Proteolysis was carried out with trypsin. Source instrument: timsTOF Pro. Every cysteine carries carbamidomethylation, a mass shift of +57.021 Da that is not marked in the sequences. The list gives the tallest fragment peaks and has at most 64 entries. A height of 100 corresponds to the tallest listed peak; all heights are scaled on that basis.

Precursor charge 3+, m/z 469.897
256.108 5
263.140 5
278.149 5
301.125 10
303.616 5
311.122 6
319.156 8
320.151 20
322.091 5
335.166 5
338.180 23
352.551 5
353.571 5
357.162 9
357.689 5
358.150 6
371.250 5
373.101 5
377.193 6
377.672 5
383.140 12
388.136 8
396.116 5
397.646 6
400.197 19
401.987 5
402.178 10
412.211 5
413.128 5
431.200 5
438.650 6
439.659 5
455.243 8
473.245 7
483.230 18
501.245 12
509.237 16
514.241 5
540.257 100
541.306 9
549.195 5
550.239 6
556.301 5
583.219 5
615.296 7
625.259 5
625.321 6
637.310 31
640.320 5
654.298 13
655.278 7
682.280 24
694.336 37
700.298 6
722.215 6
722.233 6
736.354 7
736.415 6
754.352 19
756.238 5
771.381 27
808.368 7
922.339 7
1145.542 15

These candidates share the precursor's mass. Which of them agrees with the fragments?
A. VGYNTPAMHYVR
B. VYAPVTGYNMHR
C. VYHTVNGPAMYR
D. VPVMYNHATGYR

It is C, VYHTVNGPAMYR.

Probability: 0.99
Annotated peaks:
263.140  b2
319.156  y5++
338.180  y2
357.689  b6++
377.193  b7-H2O++
377.672  b7-NH3++
400.197  b3
402.178  internal YHT
483.230  b4-H2O
501.245  b4
540.257  y4
637.310  y5
694.336  y6
754.352  b7-NH3
771.381  b7
808.368  y7
1145.542  y10